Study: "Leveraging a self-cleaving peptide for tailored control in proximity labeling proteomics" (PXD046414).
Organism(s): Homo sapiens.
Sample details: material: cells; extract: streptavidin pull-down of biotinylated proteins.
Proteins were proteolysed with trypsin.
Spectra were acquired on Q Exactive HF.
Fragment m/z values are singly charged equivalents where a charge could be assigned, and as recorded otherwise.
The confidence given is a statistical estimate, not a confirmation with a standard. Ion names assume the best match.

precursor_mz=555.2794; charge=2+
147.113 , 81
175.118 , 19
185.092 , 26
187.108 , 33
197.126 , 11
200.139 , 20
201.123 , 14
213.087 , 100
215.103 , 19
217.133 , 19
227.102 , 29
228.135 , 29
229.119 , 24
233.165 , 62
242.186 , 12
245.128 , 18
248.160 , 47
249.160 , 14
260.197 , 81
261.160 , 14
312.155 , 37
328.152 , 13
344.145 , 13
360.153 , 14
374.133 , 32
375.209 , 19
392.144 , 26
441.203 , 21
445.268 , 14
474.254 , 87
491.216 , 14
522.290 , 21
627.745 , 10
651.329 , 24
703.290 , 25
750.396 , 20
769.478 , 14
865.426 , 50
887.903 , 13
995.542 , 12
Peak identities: y1 = 147.113, y2 = 260.197, y4 = 522.290, y5 = 651.329, y6 = 750.396, y7 = 865.426, b2 = 245.128, b3 = 360.153, y2-H2O = 242.186, a2 = 217.133, internal PDV = 312.155, internal DVE = 344.145, internal EFD-H2O = 374.133, internal EFD = 392.144, internal PDVEFD = 703.290
Putative IDs:
  FPDVEFDIK (confidence 99%)
Modifications: none; Formula: C53H76N10O16; Calculated mass: 1108.5441 Da; Mass error: +0.2 ppm; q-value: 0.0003; Protein: Neuroblast differentiation-associated protein AHNAK (AHNAK, Q09666); Residues: 5090-5098; Precursor neutral mass: 1108.544 Da; Specificity: one end was not made by the enzyme